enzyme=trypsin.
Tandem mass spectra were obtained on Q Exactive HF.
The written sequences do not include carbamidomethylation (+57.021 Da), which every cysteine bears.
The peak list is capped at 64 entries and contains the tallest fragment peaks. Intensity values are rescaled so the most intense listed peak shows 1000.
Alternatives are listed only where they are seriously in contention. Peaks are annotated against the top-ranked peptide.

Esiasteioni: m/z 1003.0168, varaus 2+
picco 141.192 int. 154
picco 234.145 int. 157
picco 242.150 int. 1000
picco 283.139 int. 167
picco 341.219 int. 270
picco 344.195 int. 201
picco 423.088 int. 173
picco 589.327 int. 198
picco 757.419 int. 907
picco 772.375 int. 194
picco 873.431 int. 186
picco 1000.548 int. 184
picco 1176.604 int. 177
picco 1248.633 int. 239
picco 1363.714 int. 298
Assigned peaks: y2 at 234.145, y5 at 589.327, y7 at 757.419, y9 at 1000.548, b2 at 242.150, b3 at 341.219, y3-H2O at 344.195, y16-H2O^2+ at 873.431, internal PAN at 283.139
Match: LQVATEESFKDPANIQSK
Estimated probability: 90%
Modified residues: none | Formula: C87H141N23O31 | Mass error: +1.3 ppm | Intensity explained: 73% | Cleavages seen: 6 of 17 | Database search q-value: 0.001 | Stretches of unproven order: L1-Q2, A4-F9, K10-D11, P12-A13, N14-Q16, S17-K18